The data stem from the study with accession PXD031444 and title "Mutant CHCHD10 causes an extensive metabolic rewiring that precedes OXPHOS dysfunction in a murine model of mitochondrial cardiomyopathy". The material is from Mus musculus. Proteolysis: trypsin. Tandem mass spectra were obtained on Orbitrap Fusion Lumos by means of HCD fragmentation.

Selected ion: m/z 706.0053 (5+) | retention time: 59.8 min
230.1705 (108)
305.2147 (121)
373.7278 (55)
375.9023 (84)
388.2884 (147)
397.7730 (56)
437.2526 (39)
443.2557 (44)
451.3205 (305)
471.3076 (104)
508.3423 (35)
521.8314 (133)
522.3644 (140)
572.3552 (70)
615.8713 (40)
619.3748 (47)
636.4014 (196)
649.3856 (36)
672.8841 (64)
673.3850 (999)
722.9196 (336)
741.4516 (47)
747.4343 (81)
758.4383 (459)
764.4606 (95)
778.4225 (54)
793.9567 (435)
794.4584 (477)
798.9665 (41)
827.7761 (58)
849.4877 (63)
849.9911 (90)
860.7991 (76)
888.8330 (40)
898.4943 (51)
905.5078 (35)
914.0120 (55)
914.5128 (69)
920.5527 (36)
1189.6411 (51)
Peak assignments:
ion	m/z
y1 +K(+304.21)	451.3205
y3 +NA	636.4014
y4 +Q	764.4606
y6 +GV	920.5527
y8 2+ +K(+304.21)E	741.4516
y9 2+ +D	798.9665
y10 2+ +T	849.4877
y11 2+ +E	914.0120
b2 2+ +(+304.21)-GK(+304.21)	397.7730
b3 2+ +F	471.3076
b4 2+ +T	521.8314
b5 2+ +T	572.3552
b6 2+ +S	615.8713
b7 2+ +D	673.3850
b8 2+ +V	722.9196
b9 2+ +A	758.4383
b10 2+ +A	793.9567
y3-NH3	619.3748
y4-NH3	747.4343
internal TDK(+304.21)	649.3856
internal ETDK(+304.21)	778.4225
tag ion	305.2147
b10 2+ M+1	794.4584
y10 2+ M+1	849.9911
y11 2+ M+1	914.5128
Leading candidate: (+304.21)-GK(+304.21)FTTSDVAAIETDK(+304.21)EGVQNAK(+304.21), firm
Matched intensity: 81% | Backbone bonds with an ion: 17 of 21 | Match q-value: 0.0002 | Protein: Hexokinase-1 (Hk1, P17710) | Protein positions: 388-409 | Observed mass: 3524.990 Da | Residues whose order the peaks leave open: G1-K2, K15-E16, G17-V18, N20-A21